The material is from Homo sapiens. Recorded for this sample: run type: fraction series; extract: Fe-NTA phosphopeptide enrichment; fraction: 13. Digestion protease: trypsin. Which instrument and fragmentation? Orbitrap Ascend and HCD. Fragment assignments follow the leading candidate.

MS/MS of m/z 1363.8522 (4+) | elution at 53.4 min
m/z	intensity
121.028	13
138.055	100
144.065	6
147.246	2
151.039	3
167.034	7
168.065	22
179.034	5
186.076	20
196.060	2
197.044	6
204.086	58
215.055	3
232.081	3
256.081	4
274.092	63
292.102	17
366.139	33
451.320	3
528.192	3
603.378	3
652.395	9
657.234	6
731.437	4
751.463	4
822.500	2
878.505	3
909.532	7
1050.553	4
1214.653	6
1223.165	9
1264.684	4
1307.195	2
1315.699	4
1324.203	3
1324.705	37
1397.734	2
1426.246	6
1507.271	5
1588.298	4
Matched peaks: {"y1 +K(+304.21)": 451.320, "y3 +SN": 652.395, "y4 +V": 751.463, "y5 +A": 822.500, "y6 +S": 909.532, "b3 +(+304.21)-ANI": 603.378, "b4 +Q": 731.437, "b5 +F": 878.505, "b7 +GD": 1050.553, "ox HexNAc fragment": 138.055, "ox HexNAc fragment": 144.065, "ox HexNAc-2H2O": 168.065, "ox HexNAc-H2O": 186.076, "ox HexNAc": 204.086, "ox NeuAc-H2O": 274.092, "ox NeuAc": 292.102, "ox HexHexNAc": 366.139, "ox Hex2HexNAc": 528.192, "ox HexHexNAcNeuAc": 657.234, "Y0++": 1223.165, "Y1++": 1324.705, "Y1+Fuc++": 1397.734, "Y2++": 1426.246, "Y3++": 1507.271, "Y4++": 1588.298}
Sequences that fit:
#1 (+304.21)-ANIQFGDN(+3007.06)GTTISAVSNK(+304.21)	0.90
PTMs: a TMTpro tag on the N-terminus, an N-glycan of composition HexNAc5Hex6Fuc1NeuAc3 on N8 and a TMTpro tag on K18
Formula: C208[13C]14H361N33[15N]4O118
Monoisotopic mass: 5451.3736 Da
Precursor mass error: +1.1 ppm
Share of listed intensity explained: 87%
Bonds covered: 9 of 17
Protein: Lysosome membrane protein 2 (SCARB2, Q14108)
Residues: 98-115
Taxon: Homo sapiens
Neutral mass: 5451.380 Da
Order not shown by the fragments: A1-I3, G6-D7, N8-I12, S16-N17